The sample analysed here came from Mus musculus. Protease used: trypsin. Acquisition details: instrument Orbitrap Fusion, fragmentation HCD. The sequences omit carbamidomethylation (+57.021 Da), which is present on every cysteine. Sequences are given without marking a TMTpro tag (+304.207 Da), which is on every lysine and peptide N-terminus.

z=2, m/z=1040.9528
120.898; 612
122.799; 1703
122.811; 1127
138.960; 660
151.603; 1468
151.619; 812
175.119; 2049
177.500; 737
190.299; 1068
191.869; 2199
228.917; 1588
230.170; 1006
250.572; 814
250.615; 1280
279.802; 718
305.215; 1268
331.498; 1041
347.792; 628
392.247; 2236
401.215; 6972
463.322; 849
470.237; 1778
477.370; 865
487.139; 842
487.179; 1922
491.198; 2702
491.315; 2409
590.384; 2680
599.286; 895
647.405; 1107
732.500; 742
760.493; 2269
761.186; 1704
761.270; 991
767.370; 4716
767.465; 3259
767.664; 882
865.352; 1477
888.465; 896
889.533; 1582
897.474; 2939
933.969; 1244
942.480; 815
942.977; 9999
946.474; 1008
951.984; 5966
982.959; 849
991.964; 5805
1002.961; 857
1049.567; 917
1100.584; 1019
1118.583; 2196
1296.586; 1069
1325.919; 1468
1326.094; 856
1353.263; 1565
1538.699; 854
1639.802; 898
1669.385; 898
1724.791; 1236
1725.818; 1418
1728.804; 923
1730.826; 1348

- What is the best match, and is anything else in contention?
  SVVGIECS(ph)PAES(ph)PER
Reliability: 99%

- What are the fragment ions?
  401.215 (y3) | 991.964 (precursor-H3PO4^2) | 767.370 (y7-H3PO4) | 590.384 (b3) | 491.315 (b2) | 760.493 (b5) | 392.247 (b1) | 1118.583 (b8-H3PO4) | 175.119 (y1) | 470.237 (y4-H3PO4) | 889.533 (b6) | 865.352 (y7) | 305.215 (tag ion) | 647.405 (b4) | 1049.567 (b7) | 599.286 (y5-H3PO4) | 463.322 (a2) | 732.500 (a5)

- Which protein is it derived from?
  Microtubule-actin cross-linking factor 1, isoforms 1/2/3/4 (Macf1, Q9QXZ0), residues 2070 to 2084.

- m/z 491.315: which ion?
  You are looking at b2 at m/z 491.315, which corresponds to the first 2 residues (SV), charge 1+.

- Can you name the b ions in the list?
  b1, b2, b3, b4, b5, b6 and b7.

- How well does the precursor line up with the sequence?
  Computed m/z 1040.9528, giving 0.0 ppm error.